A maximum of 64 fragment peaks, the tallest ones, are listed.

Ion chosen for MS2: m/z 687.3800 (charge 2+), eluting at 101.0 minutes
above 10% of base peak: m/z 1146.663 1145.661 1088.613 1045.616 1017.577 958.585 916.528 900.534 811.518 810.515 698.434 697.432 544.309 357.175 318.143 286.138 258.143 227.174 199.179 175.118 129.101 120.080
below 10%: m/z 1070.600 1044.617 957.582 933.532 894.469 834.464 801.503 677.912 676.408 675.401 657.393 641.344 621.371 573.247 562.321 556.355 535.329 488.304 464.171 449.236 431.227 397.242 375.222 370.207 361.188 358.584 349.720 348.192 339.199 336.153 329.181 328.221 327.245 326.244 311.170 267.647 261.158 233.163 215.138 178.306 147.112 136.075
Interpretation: [+57.0215]-DLATDLSLIEVK [50%]; alternatively D[+57.0215]LATDLSLIEVK [15%]; alternatively something unlisted [35%]
Too few site-determining ions to place the modification firmly.
Measured neutral mass: 1372.745 Da
Peak identities (top candidate): 129.10: y1-H2O | 147.11: y1 | 258.14: a2 | 286.14: b2 | 329.18: a3 | 357.18: b3 | 375.22: y3 | 488.30: y4 | 573.25: b5 | 801.50: y7 | 916.53: y8 | 1017.58: y9 | 1070.60: y10-H2O | 1088.61: y10

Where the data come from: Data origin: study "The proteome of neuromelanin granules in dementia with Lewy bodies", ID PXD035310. Taxonomy: Homo sapiens. The digest was prepared with trypsin. MS instrument: Orbitrap Fusion Lumos | fragmentation: HCD.